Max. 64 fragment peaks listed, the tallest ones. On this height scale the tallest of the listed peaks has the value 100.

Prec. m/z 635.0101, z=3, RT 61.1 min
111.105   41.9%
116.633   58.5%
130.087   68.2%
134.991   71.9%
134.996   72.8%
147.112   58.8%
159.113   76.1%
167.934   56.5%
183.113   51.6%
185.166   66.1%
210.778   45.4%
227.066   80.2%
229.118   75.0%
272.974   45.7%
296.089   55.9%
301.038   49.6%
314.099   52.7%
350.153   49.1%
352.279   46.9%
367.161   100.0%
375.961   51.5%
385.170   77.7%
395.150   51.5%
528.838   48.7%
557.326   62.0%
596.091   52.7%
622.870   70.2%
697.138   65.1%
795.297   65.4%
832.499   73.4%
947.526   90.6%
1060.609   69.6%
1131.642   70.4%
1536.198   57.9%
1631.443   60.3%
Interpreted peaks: y8 at 947.526; b2-H2O at 227.066; y7 at 832.499; y10 at 1131.642; y11++ at 622.870; y9 at 1060.609; y1-NH3 at 130.087; y10-H2O++ at 557.326; y1 at 147.112; b3-H2O at 314.099
Potential peptides:
1. EDSVEVLAIDNTSVRKK, 0.90
PTMs: none
Chemical formula: C80H139N23O30
Calculated monoisotopic mass: 1902.0058 Da
Precursor error: +1.4 ppm
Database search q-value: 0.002
Organism: Mus musculus

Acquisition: Organism: Mus musculus. Experimental condition: fraction: SAX fraction pH 11. Proteins were digested with trypsin. Fragmented using HCD.